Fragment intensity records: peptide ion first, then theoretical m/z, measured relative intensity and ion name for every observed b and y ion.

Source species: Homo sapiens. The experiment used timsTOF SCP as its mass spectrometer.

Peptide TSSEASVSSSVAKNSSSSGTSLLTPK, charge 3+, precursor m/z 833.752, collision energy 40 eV
276.119 100 b3+
345.213 30 y3+
405.162 90 b4+
458.297 45 y4+
476.199 24 b5+
571.381 55 y5+
662.299 27 b7+
990.547 25 y10+

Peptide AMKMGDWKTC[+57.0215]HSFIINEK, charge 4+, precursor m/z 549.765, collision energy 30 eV
276.155 86 y2+
331.180 90 b3+
390.198 51 y3+
462.220 64 b4+
494.267 92 y8++
503.282 74 y4+
519.242 55 b5+
574.282 61 y9++
616.366 81 y5+
624.806 55 y10++
634.269 48 b6+
763.435 100 y6+
839.406 48 y13++
850.467 83 y7+
867.917 48 y14++
933.437 32 y15++
997.485 87 y16++

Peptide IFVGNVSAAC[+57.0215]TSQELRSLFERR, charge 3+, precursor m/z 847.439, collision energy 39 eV
261.160 69 b2+
304.169 69 y4++
331.220 25 y2+
360.228 58 b3+
360.711 100 y5++
417.250 53 b4+
531.293 49 b5+
630.361 53 b6+
761.410 89 y12++
788.430 9 b8+
876.944 61 y14++
912.463 47 y15++
955.979 57 y16++
1041.028 9 b19++
1062.534 47 y18++
1091.045 97 y19++
1120.546 37 b11+
1140.579 77 y20++

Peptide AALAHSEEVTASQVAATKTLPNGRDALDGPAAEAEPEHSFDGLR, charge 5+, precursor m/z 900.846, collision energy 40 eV
327.203 61 b4+
345.224 29 y3+
416.209 48 y7++
464.262 42 b5+
529.257 38 y9++
540.770 100 b11++
551.294 42 b6+
593.778 37 y10++
648.315 61 b13++
694.352 48 y6+
733.368 39 b15++
883.458 44 b18++
933.981 44 b19++
990.523 7 b20++
1057.506 26 y9+

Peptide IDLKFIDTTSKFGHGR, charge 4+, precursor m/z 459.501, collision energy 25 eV
351.196 66 y6++
369.199 24 y3+
394.712 71 y7++
426.221 60 y4+
445.236 100 y8++
495.759 61 y9++
553.273 38 y10++
573.289 30 y5+
609.815 99 y11++
617.366 51 b5+
701.384 23 y6+
788.416 24 y7+

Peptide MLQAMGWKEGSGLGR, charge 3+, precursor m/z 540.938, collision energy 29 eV
245.132 41 b2+
373.190 31 b3+
402.222 59 y8++
402.246 32 y4+
444.228 46 b4+
489.278 35 y5+
495.262 49 y9++
523.773 48 y10++
538.257 38 b9++
546.299 51 y6+
575.268 25 b5+
589.293 66 y11++
610.284 38 b11++
624.811 33 y12++
632.289 6 b6+
675.342 41 y7+
688.841 100 y13++
745.383 21 y14++
803.437 41 y8+
989.516 26 y9+
1046.538 32 y10+

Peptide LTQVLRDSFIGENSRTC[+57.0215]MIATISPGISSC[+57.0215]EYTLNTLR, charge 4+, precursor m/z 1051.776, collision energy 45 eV
389.251 74 y3+
442.266 65 b4+
503.294 27 y4+
530.793 59 b9++
585.285 56 y9++
616.378 66 y5+
711.451 60 b6+
717.425 44 y6+
728.859 28 y12++
805.896 100 y14++
826.478 34 b7+
849.412 57 y15++
880.489 45 y7+
909.479 42 b16++
1055.014 49 b18++
1147.075 82 b20++
1169.562 59 y9+
1197.599 59 b21++

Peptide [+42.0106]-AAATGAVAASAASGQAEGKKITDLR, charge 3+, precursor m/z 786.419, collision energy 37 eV
256.129 57 b3+
288.203 74 y2+
357.177 64 b4+
403.230 22 y3+
414.198 61 b5+
465.790 40 y8++
485.235 100 b6+
504.278 10 y4+
565.830 26 y10++
584.304 48 b7+
617.362 12 y5+
629.859 41 y11++
655.341 14 b8+
658.370 22 y12++
701.886 35 y13++
726.378 10 b9+
737.405 42 y14++
745.457 18 y6+
772.923 17 y15++
816.439 25 y16++
851.958 56 y17++
873.552 5 y7+
887.476 49 y18++
930.573 25 y8+
937.010 41 y19++
955.484 10 b12+
972.529 18 y20++
1001.040 32 y21++
1035.527 20 b23++
1051.564 16 y22++
1059.616 8 y9+
1087.082 37 y23++
1130.653 31 y10+
1402.765 3 y13+

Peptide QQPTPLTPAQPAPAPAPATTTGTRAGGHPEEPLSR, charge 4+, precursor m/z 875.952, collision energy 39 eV
455.225 100 b4+
472.288 50 y4+
539.767 35 y10++
601.330 30 y5+
665.362 42 b6+
730.373 39 y6+
766.409 81 b7+
827.426 23 y7+
883.943 65 y17++
934.499 50 b9+
967.988 57 y19++
1052.032 74 y21++
1062.558 51 b10+
1136.078 47 y23++
1220.122 45 y25++

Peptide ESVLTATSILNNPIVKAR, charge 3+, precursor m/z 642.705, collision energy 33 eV
217.082 87 b2+
316.150 100 b3+
374.251 66 y3+
429.234 59 b4+
456.275 80 y8++
473.319 89 y4+
512.817 90 y9++
530.282 68 b5+
569.359 35 y10++
586.404 62 y5+
612.875 82 y11++
663.399 100 y12++
683.456 46 y6+
698.917 76 y13++
749.441 76 y14++
797.499 56 y7+
805.983 97 y15++
855.517 54 y16++
911.542 52 y8+
1024.626 11 y9+

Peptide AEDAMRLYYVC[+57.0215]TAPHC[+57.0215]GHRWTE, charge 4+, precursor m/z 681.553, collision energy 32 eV
201.087 12 b2+
249.108 15 y2+
316.114 48 b3+
337.650 100 b6++
394.192 48 b7++
435.187 25 y3+
473.203 41 y7++
475.724 99 b8++
518.192 25 b5+
541.733 45 y8++
557.255 45 b9++
590.259 44 y9++
591.289 31 y4+
606.790 46 b10++
625.778 71 y10++
674.293 43 b6+
676.302 66 y11++
728.347 37 y5+
756.317 32 y12++
785.369 13 y6+
787.377 14 b7+
805.851 21 y13++
887.383 40 y14++
945.400 52 y7+
950.440 30 b8+
1113.503 38 b9+
1179.511 42 y9+
1212.572 40 b10+

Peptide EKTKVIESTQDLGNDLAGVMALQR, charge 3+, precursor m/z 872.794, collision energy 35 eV
303.178 53 y2+
416.262 50 y3+
487.287 83 b4+
487.299 58 y4+
594.314 100 y11++
618.339 78 y5+
630.328 35 b11++
679.366 47 y13++
715.380 60 b13++
717.408 19 y6+
774.429 29 y7+
828.483 49 b7+
829.915 38 b15++
845.466 45 y8+
921.976 67 b17++
959.470 55 y18++
1016.562 38 b9+
1073.577 31 y10+
1244.642 46 y12+